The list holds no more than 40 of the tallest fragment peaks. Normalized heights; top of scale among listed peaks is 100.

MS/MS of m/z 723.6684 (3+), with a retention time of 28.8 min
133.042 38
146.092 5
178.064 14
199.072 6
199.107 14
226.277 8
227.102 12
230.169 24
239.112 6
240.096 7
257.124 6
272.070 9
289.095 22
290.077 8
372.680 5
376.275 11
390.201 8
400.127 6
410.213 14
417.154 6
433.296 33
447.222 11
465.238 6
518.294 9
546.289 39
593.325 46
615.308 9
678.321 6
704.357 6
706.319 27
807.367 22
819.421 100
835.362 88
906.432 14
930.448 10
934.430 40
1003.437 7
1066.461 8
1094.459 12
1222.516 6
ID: (tmt)-C(cam)GVC(cam)EVC(cam)QQPEC(cam)GK(tmt) 0.99
Backbone bonds with an ion: 12 of 13 | Precursor neutral mass: 2167.983 Da
Fragment ions: 376.275: y1, 433.296: y2, 593.325: y3, 819.421: y5, 410.213: y5(2+), 390.201: b1, 447.222: b2, 546.289: b3, 706.319: b4, 835.362: b5, 934.430: b6, 1094.459: b7, 1222.516: b8, 704.357: y4-18, 930.448: y6-17, 465.238: y6-18(2+), 518.294: a3, 678.321: a4, 807.367: a5, 906.432: a6, 1066.461: a7, 199.107: internal PE-28, 227.102: internal PE, 257.124: internal QQ, 272.070: internal C(cam)E-18, 289.095: internal C(cam)Q, 290.077: internal C(cam)E, 417.154: internal C(cam)QQ, 133.042: Imm-C(cam), 230.169: tag ion

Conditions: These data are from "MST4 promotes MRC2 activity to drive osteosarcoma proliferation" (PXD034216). The origin of the sample is Homo sapiens. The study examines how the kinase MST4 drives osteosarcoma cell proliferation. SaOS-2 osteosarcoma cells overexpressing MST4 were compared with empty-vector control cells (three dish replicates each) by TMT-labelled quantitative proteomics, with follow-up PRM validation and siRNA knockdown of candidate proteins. Experimental condition: strain: SaOS-2; material: osteosarcoma cells; tmt mix: MST4 overexpression and empty vector control, three replicates each. Digestion of the proteins employed trypsin. Mass spectrometer: Orbitrap Fusion. Fragmentation method: HCD.